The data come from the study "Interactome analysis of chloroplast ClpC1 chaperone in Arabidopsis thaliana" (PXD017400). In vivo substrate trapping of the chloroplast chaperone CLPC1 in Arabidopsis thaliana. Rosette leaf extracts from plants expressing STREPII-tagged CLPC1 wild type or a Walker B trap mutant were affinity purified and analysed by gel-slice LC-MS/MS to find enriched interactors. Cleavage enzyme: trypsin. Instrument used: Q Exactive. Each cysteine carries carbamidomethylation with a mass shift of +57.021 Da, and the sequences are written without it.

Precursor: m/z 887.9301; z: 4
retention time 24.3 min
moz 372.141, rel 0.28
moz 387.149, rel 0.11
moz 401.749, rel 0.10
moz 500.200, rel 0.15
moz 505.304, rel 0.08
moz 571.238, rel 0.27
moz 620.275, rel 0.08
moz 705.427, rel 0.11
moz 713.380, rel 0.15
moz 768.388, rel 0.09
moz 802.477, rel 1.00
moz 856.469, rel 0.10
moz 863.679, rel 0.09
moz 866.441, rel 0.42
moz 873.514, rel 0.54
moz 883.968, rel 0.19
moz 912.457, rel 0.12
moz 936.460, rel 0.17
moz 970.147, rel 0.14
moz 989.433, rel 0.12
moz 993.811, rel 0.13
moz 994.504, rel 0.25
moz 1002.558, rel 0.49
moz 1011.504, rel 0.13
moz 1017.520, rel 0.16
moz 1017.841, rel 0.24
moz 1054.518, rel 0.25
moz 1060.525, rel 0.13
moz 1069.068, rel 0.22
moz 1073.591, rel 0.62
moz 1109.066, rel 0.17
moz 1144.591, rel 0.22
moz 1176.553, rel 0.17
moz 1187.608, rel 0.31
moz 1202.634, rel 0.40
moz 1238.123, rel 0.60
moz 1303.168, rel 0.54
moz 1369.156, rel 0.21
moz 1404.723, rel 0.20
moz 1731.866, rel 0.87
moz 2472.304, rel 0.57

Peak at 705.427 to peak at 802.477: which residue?
gap=97.050; residue=proline (P); residue mass=97.053

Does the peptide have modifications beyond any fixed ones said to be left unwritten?
Yes: acetylation on the N-terminus.

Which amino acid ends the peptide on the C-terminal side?
That is arginine (R).

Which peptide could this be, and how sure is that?
- [Acetyl]-AEEQAATAMETSAVEKQPETTTEAEAPSLTTKR [0.99]

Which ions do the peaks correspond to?
- 372.141: b3
- 387.149: int EEQ
- 401.749: y7++
- 500.200: b4
- 505.304: y4
- 571.238: b5
- 705.427: y6
- 802.477: y7
- 866.441: y16++
- 873.514: y8
- 912.457: y25+++
- 994.504: y18++
- 1002.558: y9
- 1073.591: y10
- 1187.608: y22++
- 1202.634: y11
- 1238.123: y23++
- 1404.723: y13
- 1731.866: y16

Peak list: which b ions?
b3, b4 and b5.

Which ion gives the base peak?
Peak m/z 802.477 -> y7: the last 7 residues (PSLTTKR), charge 1+.

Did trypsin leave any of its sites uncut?
The number of missed sites is 2: after K16 and K32.

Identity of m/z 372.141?
It is b3 at m/z 372.141: the first 3 residues (AEE), charge 1+.